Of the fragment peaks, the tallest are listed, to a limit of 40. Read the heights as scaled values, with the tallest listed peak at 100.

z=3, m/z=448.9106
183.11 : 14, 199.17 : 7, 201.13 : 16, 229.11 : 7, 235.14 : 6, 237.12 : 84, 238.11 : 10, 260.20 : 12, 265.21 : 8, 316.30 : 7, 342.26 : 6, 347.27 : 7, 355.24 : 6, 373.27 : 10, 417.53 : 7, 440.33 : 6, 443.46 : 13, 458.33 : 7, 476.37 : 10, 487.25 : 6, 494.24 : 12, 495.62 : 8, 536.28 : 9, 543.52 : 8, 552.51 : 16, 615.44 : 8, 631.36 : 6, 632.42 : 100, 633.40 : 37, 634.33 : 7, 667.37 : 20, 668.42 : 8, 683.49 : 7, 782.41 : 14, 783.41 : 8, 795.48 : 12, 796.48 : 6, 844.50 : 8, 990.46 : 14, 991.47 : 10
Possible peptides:
1. KILDEDHYALK [near certain, 99%]
PTMs: none; Elemental formula: C61H97N15O19; Theoretical neutral mass: 1343.7085 Da; Precursor mass error: +1.1 ppm; Share of listed intensity explained: 18%; Cleavages seen: 5 of 10; Order not fixed by the main ion series: K1-I2, D4-D6, Y8-A9, L10-K11
Peak annotations: y9^2+ 552.51; y8 990.46; y2 260.20; y4 494.24; y4-H2O 476.37; y8 iso1 991.47; y8^2+ 495.62; y5^2+ 316.30; b3 355.24; y5 631.36

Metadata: An anaerobic enrichment culture dominated by Acetobacterium wieringae (with a minor Comamonas sp.) was grown on H2/bicarbonate with or without isoprene to find proteins involved in isoprene reduction to methylbutene. Label-free comparative metaproteomics of replicate cultures from both conditions was combined with metagenome-assembled genomes. Sample conditions: organism: enrichment culture (Acetobacterium wieringae and Comamonas sp.); material: cells; medium: H2/bicarbonate minimal medium; treatment: no isoprene; time: 10 days. Protein cleavage by trypsin. Which instrument and fragmentation? Orbitrap Fusion Lumos and HCD. The fragment scans are low resolution (about ±0.5 m/z).